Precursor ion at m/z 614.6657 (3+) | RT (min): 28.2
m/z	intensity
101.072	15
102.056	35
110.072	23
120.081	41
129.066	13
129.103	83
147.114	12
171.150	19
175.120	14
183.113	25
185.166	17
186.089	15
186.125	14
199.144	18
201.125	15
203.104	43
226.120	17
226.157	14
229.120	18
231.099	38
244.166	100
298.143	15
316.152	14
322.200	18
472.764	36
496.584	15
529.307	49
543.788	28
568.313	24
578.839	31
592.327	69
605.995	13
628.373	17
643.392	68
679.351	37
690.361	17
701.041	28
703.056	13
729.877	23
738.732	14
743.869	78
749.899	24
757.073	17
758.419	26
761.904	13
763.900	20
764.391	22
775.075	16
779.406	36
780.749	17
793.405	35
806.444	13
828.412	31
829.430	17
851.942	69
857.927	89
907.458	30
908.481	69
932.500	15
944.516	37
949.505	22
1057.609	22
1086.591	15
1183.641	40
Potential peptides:
- TEIDSLPAELDQINRK, probable, 90%
Modifications: none
Monoisotopic mass: 1840.9531 Da
Precursor mass error: +12.0 ppm
Matched intensity: 21%
Bond coverage: 5 of 15
Protein: Chaperone protein ClpB (clpB, A0A4P6HKD8)
Measured neutral mass: 1840.975 Da
Order taken from the database: T1-E2, D4-L6, A8-R15
Fragment matches:
101.072 imm(Q)
102.056 imm(E)
129.103 y1-18
147.114 y1
203.104 a2
231.099 b2
592.327 y10^2
749.899 y13^2
806.444 y14^2
1086.591 y9
1183.641 y10

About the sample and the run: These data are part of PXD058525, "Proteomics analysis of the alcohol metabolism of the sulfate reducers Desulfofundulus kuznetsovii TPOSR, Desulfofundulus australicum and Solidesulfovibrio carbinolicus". The sample: material: cells; genotype: wild type; treatment: electron donor: ethanol; dose: 20 mM; medium: sulfate basal medium with cobalt and vitamin B12; time: mid-exponential phase. Protease used: trypsin. The instrument was Orbitrap Exploris 480, and the fragmentation method was HCD.